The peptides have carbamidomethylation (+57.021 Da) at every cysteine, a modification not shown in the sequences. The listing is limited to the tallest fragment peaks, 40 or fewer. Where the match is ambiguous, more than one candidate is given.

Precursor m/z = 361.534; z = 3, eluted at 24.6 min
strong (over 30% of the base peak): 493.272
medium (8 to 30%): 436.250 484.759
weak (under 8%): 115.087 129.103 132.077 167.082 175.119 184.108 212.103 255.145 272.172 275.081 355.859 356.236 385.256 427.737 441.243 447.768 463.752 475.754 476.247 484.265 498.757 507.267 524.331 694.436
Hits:
1. PNCGIRLPR (prob. 99%)
Modified residues: only the fixed ones
Explained intensity: 87%
Precursor neutral mass: 1081.580 Da
Order not shown by the fragments: G4-R6
Fragment assignments: 175.12 = y1, 184.11 = a2, 212.10 = b2, 255.15 = y2-17, 272.17 = y2, 275.08 = internal NC, 355.86 = p-17^3, 356.24 = y6^2, 385.26 = y3, 427.74 = y7-17^2, 436.25 = y7^2, 484.76 = y8-17^2, 493.27 = y8^2, 524.33 = y4-17, 694.44 = y6-17

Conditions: Recorded for this sample: run type: standard. MS2 fragmentation method: HCD. Source: synthetic peptides.